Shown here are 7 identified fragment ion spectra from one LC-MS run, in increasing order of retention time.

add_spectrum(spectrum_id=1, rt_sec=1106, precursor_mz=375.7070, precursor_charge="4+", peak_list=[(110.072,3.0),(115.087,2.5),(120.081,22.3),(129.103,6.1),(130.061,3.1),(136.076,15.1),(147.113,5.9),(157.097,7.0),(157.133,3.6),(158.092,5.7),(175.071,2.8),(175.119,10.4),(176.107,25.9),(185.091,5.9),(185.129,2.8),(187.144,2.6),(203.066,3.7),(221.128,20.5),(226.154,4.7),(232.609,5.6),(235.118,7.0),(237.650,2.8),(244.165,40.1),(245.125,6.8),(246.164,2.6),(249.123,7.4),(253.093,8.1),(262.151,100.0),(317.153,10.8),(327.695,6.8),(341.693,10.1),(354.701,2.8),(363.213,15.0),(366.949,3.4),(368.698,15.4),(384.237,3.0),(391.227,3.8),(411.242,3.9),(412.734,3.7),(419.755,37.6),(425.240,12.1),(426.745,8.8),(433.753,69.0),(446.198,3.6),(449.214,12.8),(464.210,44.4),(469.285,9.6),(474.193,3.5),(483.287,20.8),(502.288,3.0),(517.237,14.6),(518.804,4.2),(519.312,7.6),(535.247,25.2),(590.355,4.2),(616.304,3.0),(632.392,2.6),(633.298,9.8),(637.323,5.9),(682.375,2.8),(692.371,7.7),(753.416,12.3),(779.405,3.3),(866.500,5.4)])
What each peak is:
m/z 175.12: y1 +R
m/z 262.15: y2 +S
m/z 464.21: y4 +SD
m/z 232.61: y4++
m/z 535.25: y5 +A
m/z 519.31: b4
m/z 682.38: b5 +Y
m/z 341.69: b5++
m/z 753.42: b6 +A
m/z 866.50: b7 +I
m/z 433.75: b7++
m/z 483.29: b8++ +V
m/z 518.80: b9++ +A
m/z 158.09: y1-NH3
m/z 245.13: y2-NH3
m/z 446.20: y4-H2O
m/z 517.24: y5-H2O
m/z 616.30: y6-H2O
m/z 502.29: b4-NH3
m/z 368.70: b6-NH3++
m/z 425.24: b7-NH3++
m/z 157.13: AI-CO internal
m/z 175.07: SD-CO internal
m/z 185.13: AI internal
m/z 203.07: SD internal
m/z 235.12: PH internal
m/z 110.07: immonium H
m/z 136.08: immonium Y
Possible identities:
  KRPHYAIVASDSR (prob. 99%)
Modifications: none
Protein: Small ribosomal subunit protein bS16 (rpsP, A1B8V3)

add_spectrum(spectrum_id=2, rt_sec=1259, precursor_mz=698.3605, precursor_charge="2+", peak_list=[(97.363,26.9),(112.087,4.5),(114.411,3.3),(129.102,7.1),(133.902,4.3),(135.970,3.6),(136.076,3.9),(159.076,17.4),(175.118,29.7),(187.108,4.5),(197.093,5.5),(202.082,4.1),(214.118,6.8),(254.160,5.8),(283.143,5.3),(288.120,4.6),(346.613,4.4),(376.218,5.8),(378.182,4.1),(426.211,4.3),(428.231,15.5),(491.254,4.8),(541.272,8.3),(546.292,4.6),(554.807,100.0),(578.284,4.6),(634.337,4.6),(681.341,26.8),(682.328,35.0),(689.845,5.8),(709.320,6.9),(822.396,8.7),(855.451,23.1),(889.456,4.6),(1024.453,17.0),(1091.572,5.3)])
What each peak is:
m/z 175.12: y1 +R
m/z 855.45: y8
m/z 428.23: y8++
m/z 554.81: y10++ +PR
m/z 159.08: b2 +SA
m/z 288.12: b3 +E
m/z 541.27: b5 +PR
m/z 1091.57: y10-NH3
m/z 546.29: y10-NH3++
m/z 689.85: parent-NH3++
m/z 254.16: PR internal
m/z 112.09: immonium R-NH3
Possible identities:
  SAEPRPPAGQMVR (prob. 90%)
Modifications: none
Protein: TRAP transporter large permease protein (Pden_4717, A1BB84)

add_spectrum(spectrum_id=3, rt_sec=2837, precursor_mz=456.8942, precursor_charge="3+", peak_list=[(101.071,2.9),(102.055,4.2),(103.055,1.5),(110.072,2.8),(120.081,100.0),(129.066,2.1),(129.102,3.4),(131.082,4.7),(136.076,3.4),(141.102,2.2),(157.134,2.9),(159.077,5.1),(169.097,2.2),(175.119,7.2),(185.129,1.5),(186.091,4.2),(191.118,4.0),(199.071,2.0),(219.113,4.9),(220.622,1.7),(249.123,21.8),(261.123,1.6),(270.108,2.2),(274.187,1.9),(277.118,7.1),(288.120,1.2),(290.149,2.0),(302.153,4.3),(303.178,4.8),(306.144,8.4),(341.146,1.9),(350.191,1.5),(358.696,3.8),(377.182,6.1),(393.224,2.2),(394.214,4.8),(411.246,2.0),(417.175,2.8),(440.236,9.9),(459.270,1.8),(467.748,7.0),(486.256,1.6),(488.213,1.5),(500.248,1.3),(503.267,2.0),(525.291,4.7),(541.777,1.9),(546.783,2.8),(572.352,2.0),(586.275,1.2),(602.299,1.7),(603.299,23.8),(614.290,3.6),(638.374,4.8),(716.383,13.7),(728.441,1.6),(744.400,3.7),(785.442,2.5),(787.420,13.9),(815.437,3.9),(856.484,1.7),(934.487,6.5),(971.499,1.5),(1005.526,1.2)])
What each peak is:
m/z 175.12: y1 +R
m/z 303.18: y2 +Q
m/z 440.24: y3 +H
m/z 220.62: y3++
m/z 603.30: y4 +Y
m/z 302.15: y4++
m/z 716.38: y5 +I
m/z 358.70: y5++
m/z 787.42: y6 +A
m/z 394.21: y6++
m/z 934.49: y7 +F
m/z 467.75: y7++
m/z 1005.53: y8 +A
m/z 503.27: y8++
m/z 546.78: y9++ +S
m/z 277.12: b2 +FE
m/z 586.28: y4-NH3
m/z 602.30: y10-H2O++
m/z 417.18: b4-H2O
m/z 249.12: a2
m/z 131.08: SA-CO internal
m/z 157.13: AI-CO internal
m/z 159.08: SA internal
m/z 185.13: AI internal
m/z 191.12: AF-CO internal
m/z 219.11: AF internal
m/z 270.11: ESA-H2O internal
m/z 288.12: ESA internal
m/z 290.15: AFA internal
m/z 306.14: SAF internal
m/z 377.18: SAFA internal
m/z 101.07: immonium Q
m/z 102.06: immonium E
m/z 110.07: immonium H
m/z 120.08: immonium F
m/z 136.08: immonium Y
Possible identities:
  FESAFAIYHQR (prob. 99%)
Modifications: none
Protein: Glutamate synthase [NADPH] large chain (Pden_0488, A1AZA6)

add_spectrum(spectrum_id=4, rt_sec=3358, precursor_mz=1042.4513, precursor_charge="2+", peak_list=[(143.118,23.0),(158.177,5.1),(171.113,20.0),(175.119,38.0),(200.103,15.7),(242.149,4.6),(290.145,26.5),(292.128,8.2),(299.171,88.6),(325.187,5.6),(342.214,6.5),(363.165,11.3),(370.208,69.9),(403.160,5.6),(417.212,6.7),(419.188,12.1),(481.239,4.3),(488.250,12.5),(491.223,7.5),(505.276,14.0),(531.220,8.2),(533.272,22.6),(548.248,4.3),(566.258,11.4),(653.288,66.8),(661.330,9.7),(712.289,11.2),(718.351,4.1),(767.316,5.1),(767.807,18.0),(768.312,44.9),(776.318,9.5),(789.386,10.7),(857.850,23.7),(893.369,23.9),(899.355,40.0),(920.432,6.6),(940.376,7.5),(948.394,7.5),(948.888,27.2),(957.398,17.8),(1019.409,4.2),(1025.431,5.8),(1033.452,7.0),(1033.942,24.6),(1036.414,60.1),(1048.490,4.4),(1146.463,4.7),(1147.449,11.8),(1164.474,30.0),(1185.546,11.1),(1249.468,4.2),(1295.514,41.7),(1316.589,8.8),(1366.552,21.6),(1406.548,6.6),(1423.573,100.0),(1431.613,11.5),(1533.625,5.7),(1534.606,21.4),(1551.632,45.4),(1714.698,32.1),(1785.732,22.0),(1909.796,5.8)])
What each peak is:
m/z 175.12: y1 +R
m/z 290.15: y2 +D
m/z 419.19: y3 +E
m/z 566.26: y4 +F
m/z 653.29: y5 +S
m/z 768.31: y6 +D
m/z 899.36: y7 +M
m/z 1036.41: y8 +H
m/z 1164.47: y9 +Q
m/z 1295.51: y10 +M
m/z 1366.55: y11 +A
m/z 1423.57: y12 +G
m/z 712.29: y12++
m/z 1551.63: y13 +Q
m/z 776.32: y13++
m/z 1714.70: y14 +Y
m/z 857.85: y14++
m/z 1785.73: y15 +A
m/z 893.37: y15++
m/z 957.40: y16++ +Q
m/z 171.11: b2 +GI
m/z 299.17: b3 +Q
m/z 370.21: b4 +A
m/z 533.27: b5 +Y
m/z 661.33: b6 +Q
m/z 718.35: b7 +G
m/z 789.39: b8 +A
m/z 920.43: b9 +M
m/z 1048.49: b10 +Q
m/z 1185.55: b11 +H
m/z 1316.59: b12 +M
m/z 1431.61: b13 +D
m/z 1909.80: b17
m/z 548.25: y4-H2O
m/z 1146.46: y9-H2O
m/z 1147.45: y9-NH3
m/z 1406.55: y12-NH3
m/z 1533.63: y13-H2O
m/z 1534.61: y13-NH3
m/z 767.32: y13-H2O++
m/z 767.81: y13-NH3++
m/z 948.39: y16-H2O++
m/z 948.89: y16-NH3++
m/z 143.12: a2
m/z 342.21: a4
m/z 505.28: a5
m/z 1033.45: parent-H2O++
m/z 1033.94: parent-NH3++
m/z 200.10: QA internal
m/z 242.15: IQ internal
m/z 292.13: YQ internal
m/z 363.17: QAY internal
m/z 491.22: QAYQ internal
Possible identities:
  GIQAYQGAMQHMDSFEDR (prob. 99%)
Modifications: none
Protein: 3-hydroxy-D-aspartate aldolase (bhcC, A1B8Z1)

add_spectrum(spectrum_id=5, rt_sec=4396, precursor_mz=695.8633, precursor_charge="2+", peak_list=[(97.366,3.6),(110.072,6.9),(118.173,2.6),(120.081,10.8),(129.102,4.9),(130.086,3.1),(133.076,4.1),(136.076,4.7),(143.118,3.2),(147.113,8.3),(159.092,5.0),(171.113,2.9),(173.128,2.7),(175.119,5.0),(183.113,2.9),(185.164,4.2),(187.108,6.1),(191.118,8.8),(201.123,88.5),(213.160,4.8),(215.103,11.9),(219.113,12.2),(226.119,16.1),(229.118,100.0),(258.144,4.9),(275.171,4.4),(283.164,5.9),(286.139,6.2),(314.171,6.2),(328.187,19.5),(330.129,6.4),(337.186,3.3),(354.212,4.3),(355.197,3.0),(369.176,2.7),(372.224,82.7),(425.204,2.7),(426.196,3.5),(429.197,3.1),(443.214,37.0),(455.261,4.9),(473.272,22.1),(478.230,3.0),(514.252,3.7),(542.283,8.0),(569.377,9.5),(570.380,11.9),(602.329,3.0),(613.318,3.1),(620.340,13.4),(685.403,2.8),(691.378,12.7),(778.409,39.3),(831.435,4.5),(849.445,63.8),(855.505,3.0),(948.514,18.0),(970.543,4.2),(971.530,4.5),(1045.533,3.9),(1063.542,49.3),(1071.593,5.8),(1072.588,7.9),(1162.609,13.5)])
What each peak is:
m/z 147.11: y1 +K
m/z 275.17: y2 +Q
m/z 372.22: y3 +P
m/z 473.27: y4 +T
m/z 620.34: y5 +F
m/z 691.38: y6 +A
m/z 778.41: y7 +S
m/z 849.45: y8 +A
m/z 948.51: y9 +V
m/z 1063.54: y10 +D
m/z 1162.61: y11 +V
m/z 229.12: b2 +DL
m/z 328.19: b3 +V
m/z 443.21: b4 +D
m/z 542.28: b5 +V
m/z 613.32: b6 +A
m/z 129.10: y1-H2O
m/z 130.09: y1-NH3
m/z 258.14: y2-NH3
m/z 354.21: y3-H2O
m/z 355.20: y3-NH3
m/z 455.26: y4-H2O
m/z 602.33: y5-H2O
m/z 337.19: y6-H2O++
m/z 831.44: y8-H2O
m/z 1045.53: y10-H2O
m/z 425.20: b4-H2O
m/z 201.12: a2
m/z 143.12: VA-CO internal
m/z 171.11: VA internal
m/z 185.16: LV-CO internal
m/z 187.11: VD-CO internal
m/z 191.12: AF-CO internal
m/z 213.16: LV internal
m/z 215.10: VD internal
m/z 219.11: AF internal
m/z 226.12: PQ internal
m/z 286.14: DVA internal
m/z 314.17: VDV internal
m/z 120.08: immonium F
Possible identities:
  DLVDVASAFTPQK (prob. 99%)
Modifications: none
Protein: Aconitase (Pden_4567, A1BAT6)

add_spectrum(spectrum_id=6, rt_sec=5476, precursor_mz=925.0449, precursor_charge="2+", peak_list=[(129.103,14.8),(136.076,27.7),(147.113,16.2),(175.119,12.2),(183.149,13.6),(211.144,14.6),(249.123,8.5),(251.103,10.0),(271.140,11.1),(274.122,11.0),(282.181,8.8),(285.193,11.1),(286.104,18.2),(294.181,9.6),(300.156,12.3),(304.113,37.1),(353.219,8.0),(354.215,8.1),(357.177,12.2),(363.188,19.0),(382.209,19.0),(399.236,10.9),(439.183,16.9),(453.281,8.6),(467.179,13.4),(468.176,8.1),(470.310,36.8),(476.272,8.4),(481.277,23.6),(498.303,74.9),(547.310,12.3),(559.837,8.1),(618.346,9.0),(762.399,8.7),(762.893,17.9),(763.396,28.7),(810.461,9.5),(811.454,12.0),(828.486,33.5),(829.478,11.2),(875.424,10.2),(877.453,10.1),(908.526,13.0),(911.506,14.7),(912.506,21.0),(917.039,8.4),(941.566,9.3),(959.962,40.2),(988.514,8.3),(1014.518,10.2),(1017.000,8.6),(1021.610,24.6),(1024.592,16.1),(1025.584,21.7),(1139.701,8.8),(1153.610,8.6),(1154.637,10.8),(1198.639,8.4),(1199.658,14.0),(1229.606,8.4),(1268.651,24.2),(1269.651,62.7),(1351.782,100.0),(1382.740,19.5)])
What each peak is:
m/z 147.11: y1 +K
m/z 363.19: y3 +SE
m/z 476.27: y4 +L
m/z 547.31: y5 +A
m/z 618.35: y6 +A
m/z 828.49: y8 +PL
m/z 941.57: y9 +L
m/z 1139.70: y11 +VV
m/z 1351.78: y13 +PD
m/z 285.19: b3 +KGV
m/z 399.24: b4 +N
m/z 498.30: b5 +V
m/z 908.53: b9
m/z 1021.61: b10 +L
m/z 559.84: b11++ +P
m/z 129.10: y1-H2O
m/z 811.45: y8-NH3
m/z 382.21: b4-NH3
m/z 481.28: b5-NH3
m/z 470.31: a5
m/z 271.14: GVN internal
m/z 282.18: PLA internal
m/z 353.22: PLAA internal
Possible identities:
  KGVNVPDVVLPLAALSEK (prob. 99%)
Modifications: none
Protein: Pyruvate kinase (Pden_2276, A1B4C4)
Probable second peptide in the scan: IADAVMAALPGTTFWNTHGGLSPQYR/3 at m/z 925.46, with y1 175.12, b3 300.16, y8 877.45, y9 1014.52, y11 1229.61

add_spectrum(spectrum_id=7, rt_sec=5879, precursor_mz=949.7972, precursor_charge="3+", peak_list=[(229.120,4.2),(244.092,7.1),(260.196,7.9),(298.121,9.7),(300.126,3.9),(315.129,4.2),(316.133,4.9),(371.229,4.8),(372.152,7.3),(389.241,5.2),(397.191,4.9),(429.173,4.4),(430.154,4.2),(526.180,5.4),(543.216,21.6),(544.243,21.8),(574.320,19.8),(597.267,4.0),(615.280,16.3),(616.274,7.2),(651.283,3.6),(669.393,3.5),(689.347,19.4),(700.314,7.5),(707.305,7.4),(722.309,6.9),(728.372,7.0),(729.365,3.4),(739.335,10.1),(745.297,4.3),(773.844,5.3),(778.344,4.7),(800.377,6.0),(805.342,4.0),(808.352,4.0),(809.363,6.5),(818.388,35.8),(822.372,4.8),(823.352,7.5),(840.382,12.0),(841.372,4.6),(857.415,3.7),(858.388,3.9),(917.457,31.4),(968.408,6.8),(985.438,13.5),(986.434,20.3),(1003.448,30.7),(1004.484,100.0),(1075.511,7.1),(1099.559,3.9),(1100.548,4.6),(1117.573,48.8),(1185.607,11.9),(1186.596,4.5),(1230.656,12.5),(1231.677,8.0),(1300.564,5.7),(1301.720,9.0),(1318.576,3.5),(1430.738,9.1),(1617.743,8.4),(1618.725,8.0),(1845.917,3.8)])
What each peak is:
m/z 260.20: y2 +IK
m/z 389.24: y3 +E
m/z 574.32: y5 +GQ
m/z 689.35: y6 +D
m/z 818.39: y7 +E
m/z 917.46: y8 +V
m/z 1004.48: y9 +S
m/z 1117.57: y10 +L
m/z 1230.66: y11 +I
m/z 1430.74: y13 +EA
m/z 244.09: b2 +NE
m/z 372.15: b3 +Q
m/z 429.17: b4 +G
m/z 543.22: b5 +N
m/z 739.34: b7 +PV
m/z 840.38: b8 +T
m/z 1003.45: b9 +Y
m/z 1318.58: b12 +PMS
m/z 371.23: y3-H2O
m/z 800.38: y7-H2O
m/z 1099.56: y10-H2O
m/z 1100.55: y10-NH3
m/z 722.31: b7-NH3
m/z 822.37: b8-H2O
m/z 823.35: b8-NH3
m/z 985.44: b9-H2O
m/z 1300.56: b12-H2O
m/z 229.12: VE internal
m/z 298.12: PMS-H2O internal
m/z 315.13: EQG internal
m/z 316.13: PMS internal
m/z 430.15: EDGQ internal
m/z 544.24: PMSVE internal
m/z 615.28: PMSVEA internal
Possible identities:
  NEQGNPVTYPMSVEAILSVEDGQEIK (prob. 99%)
Modifications: none
Protein: DNA-directed RNA polymerase subunit beta' (rpoC, A1B017)

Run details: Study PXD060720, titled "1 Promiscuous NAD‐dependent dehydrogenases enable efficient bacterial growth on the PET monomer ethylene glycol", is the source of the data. Taxon: Paracoccus denitrificans SD1. Conditions of this sample: material: cells. The protease used was trypsin. Acquired on Orbitrap Exploris 480 with HCD.